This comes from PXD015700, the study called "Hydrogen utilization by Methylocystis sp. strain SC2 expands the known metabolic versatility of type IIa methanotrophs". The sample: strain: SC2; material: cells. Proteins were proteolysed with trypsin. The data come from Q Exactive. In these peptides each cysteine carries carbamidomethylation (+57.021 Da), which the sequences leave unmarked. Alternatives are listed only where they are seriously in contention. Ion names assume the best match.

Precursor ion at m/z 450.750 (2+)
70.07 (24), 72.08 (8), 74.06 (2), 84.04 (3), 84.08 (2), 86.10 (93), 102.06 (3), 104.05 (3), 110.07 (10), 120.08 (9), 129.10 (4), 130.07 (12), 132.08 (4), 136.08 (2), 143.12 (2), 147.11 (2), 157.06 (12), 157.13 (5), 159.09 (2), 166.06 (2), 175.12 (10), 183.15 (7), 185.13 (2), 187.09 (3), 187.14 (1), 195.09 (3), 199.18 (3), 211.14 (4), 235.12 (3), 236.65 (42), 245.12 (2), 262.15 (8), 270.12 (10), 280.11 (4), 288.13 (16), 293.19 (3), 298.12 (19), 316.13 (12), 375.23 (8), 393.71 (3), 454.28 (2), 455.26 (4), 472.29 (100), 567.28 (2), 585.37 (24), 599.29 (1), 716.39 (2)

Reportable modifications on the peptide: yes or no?
None to report.

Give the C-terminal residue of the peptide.
R (arginine).

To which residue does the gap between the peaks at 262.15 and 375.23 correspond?
The step is 113.08; leucine or isoleucine (L/I) has residue mass 113.08 and matches it.

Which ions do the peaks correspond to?
- 70.07: immonium P
- 84.04: immonium E-H2O
- 86.10: immonium L/I
- 102.06: a1
- 159.09: immonium W
- 175.12: y1
- 183.15: int LP-CO
- 211.14: int LP
- 236.65: y4++
- 245.12: y2-NH3
- 262.15: y2
- 288.13: a2
- 293.19: y5++
- 298.12: b2-H2O
- 316.13: b2
- 375.23: y3
- 454.28: y4-H2O
- 455.26: y4-NH3
- 472.29: y4
- 585.37: y5

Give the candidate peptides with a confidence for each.
EWLPLSR
Assignment confidence: confident
Other candidates: none close

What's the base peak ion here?
m/z 472.29 = y4; the last 4 residues (PLSR), charge 1+.